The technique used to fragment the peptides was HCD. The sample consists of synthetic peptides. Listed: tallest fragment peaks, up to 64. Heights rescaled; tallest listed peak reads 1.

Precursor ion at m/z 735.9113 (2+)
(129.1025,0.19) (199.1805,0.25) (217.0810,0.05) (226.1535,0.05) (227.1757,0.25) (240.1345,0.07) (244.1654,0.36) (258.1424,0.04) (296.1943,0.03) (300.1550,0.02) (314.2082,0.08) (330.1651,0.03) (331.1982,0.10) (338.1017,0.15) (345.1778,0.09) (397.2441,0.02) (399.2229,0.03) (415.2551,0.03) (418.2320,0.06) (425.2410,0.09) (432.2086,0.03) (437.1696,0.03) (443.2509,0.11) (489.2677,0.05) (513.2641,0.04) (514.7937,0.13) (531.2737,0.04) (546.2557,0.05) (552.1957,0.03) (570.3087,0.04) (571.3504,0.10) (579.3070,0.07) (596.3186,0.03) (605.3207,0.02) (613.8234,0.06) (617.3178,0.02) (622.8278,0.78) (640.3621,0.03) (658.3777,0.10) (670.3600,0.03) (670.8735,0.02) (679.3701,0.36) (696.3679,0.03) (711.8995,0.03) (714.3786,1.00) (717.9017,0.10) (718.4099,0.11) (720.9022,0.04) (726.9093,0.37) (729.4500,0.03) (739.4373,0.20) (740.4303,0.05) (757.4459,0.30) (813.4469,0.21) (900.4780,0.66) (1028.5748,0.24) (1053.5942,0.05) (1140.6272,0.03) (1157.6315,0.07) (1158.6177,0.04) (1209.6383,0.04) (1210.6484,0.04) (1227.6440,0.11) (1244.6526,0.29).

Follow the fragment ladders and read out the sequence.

The precursor at m/z 735.9113, charge 2+, has a neutral mass of 1469.808 Da.

y-ion ladder, read starting at the C-terminus, from H2O plus a proton (19.018):
y2 244.1654: +225.1476 = perhaps K + P (order unknown)
y3 331.1982: +87.0328 = S
y4 418.2320: +87.0338 = S
y5 489.2677: +71.0357 = A
y7 714.3786: +225.1109 = perhaps P + Q (order unknown)
y8 813.4469: +99.0683 = V
y9 900.4780: +87.0311 = S
y10 1028.5748: +128.0968 = K
y12 1244.6526: +216.0778 = perhaps D + T, or E + S (order unknown)
What is left from the last y ion to MH+: 226.16 = a mass that would fit L/I + L/I

b ions: N-terminus first, starting mass one proton (1.007):
b2 227.1757: +226.1684 = a mass that would fit L/I + L/I
b3 314.2082: +87.0325 = S
b4 443.2509: +129.0427 = E
b5 571.3504: +128.0995 = K
b6 658.3777: +87.0273 = S
b7 757.4459: +99.0682 = V
b(n) 1053.5942: +296.1483 = a gap of unknown composition
b(n) 1140.6272: +87.0330 = S
What is left from the last b ion to MH+ less water: 312.18 = a gap of unknown composition

Reading, N- to C-terminus: [226.1684 Da]SEKSV[225.1109 Da]ASS[225.1476 Da] (unresolved stretches are given as masses).

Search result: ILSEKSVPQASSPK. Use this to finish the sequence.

IL accounts for the 226.1684 gap (calc. 226.168).
PQ accounts for the 225.1109 gap (calc. 225.111).
PK accounts for the 225.1476 gap (calc. 225.148).
The whole peptide comes to 1469.809 Da, against 1469.808 measured.

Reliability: 99%
Matched peaks: y2 244.1654, y3 331.1982, y4 418.2320, y5 489.2677, y7 714.3786, y8 813.4469, y9 900.4780, y10 1028.5748, y10^2 514.7937, y11^2 579.3070, y12 1244.6526, y12^2 622.8278, y13^2 679.3701, b2 227.1757, b3 314.2082, b4 443.2509, b5 571.3504, b6 658.3777, b7 757.4459, b10 1053.5942, b11 1140.6272, y1-18 129.1025, y2-18 226.1535, y7-18 696.3679, y11-18^2 570.3087, y12-18^2 613.8234, y13-18^2 670.3600, b3-18 296.1943, b4-18 425.2410, b6-18 640.3621, b7-18 739.4373, b12-18 1209.6383, a2 199.1805, a4 415.2551, a7 729.4500, precursor-18^2 726.9093, int. SE 217.0810, int. LSE 330.1651, int. SEK 345.1778, int. SEKS 432.2086, b12-18 M+1 1210.6484